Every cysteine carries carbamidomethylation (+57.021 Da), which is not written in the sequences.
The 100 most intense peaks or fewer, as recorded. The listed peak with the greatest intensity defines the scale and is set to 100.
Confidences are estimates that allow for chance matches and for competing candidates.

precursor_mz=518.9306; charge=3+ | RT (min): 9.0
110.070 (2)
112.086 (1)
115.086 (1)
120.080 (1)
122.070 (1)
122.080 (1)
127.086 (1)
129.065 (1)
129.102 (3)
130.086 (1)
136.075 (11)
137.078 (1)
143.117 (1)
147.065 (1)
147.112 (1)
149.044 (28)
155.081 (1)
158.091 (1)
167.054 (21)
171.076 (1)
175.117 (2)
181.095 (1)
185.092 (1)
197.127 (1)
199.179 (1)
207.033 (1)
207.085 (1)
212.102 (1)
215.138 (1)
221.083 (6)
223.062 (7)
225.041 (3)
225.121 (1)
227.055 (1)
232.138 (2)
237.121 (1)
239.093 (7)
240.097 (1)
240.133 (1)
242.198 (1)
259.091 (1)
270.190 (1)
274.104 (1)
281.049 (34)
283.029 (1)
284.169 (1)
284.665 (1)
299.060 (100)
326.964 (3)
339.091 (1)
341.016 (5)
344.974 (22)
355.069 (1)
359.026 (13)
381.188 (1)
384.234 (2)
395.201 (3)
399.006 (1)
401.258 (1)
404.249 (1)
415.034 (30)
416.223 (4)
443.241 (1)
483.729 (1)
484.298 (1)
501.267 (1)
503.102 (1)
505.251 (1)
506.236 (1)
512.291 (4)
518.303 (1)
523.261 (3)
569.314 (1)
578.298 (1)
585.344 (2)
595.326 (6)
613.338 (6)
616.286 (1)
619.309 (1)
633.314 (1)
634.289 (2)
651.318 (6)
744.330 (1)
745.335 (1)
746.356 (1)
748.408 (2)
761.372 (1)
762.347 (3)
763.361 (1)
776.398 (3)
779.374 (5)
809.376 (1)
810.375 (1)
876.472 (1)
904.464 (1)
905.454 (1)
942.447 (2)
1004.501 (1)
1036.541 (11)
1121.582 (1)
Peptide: RINQTYQQQYGR
P(correct): 99%
Modifications: none
Molecular formula: C66H103N23O21
Monoisotopic mass: 1553.7699 Da
Explained intensity: 17%
Backbone bonds with an ion: 10 of 11
Protein's organism: Mus musculus
Measured neutral mass: 1553.770 Da
Ions assigned: 112.09 R-17 immonium; 127.09 b2-17^2; 136.08 Y immonium; 137.08 Y immonium iso1; 158.09 y1-17; 175.12 y1; 232.14 y2; 242.20 a2; 270.19 b2; 384.23 b3; 395.20 y3; 484.30 a4; 505.25 y4-18; 506.24 y4-17; 512.29 b4; 523.26 y4; 585.34 a5; 595.33 b5-18; 613.34 b5; 634.29 y5-17; 651.32 y5; 748.41 a6; 762.35 y6-17; 776.40 b6; 779.37 y6; 904.46 b7; 942.45 y7

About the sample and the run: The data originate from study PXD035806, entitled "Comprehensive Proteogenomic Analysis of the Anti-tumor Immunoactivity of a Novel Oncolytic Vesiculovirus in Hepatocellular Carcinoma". The sample material stems from Mus musculus. Sample conditions: extract: FFPE tissue, SDS lysis, FASP trypsin digestion. Peptides were generated by digestion with trypsin. Source instrument: Orbitrap Exploris 480.